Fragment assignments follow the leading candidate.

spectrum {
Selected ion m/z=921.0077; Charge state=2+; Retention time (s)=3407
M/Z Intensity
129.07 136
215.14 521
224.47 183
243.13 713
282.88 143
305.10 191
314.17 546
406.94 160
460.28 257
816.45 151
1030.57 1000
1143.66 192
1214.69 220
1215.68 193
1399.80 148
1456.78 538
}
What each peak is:
y4 460.28
y7 +DQL 816.45
y9 +TL 1030.57
y10 +I 1143.66
y11 +A 1214.69
y13 +GQ 1399.80
y14 +G 1456.78
b2 +IE 243.13
b3 +A 314.17
a2 215.14
int AG 129.07
Best match: IEAAGGQAITLDQLALEK
How sure: secure
Other possibilities: none in contention
Modified residues: none; Elemental formula: C80H137N21O28; Calculated monoisotopic mass: 1839.9942 Da; Precursor mass error: +3.6 ppm; Intensity explained: 84%; Bond coverage: 9 of 17; Protein's organism: Sordaria macrospora

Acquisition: The sample under study is from Sordaria macrospora. Sample conditions: genotype: wild type; medium: SWG medium. The peptides result from digestion with trypsin. Fragmentation by HCD; spectra measured on Q Exactive HF.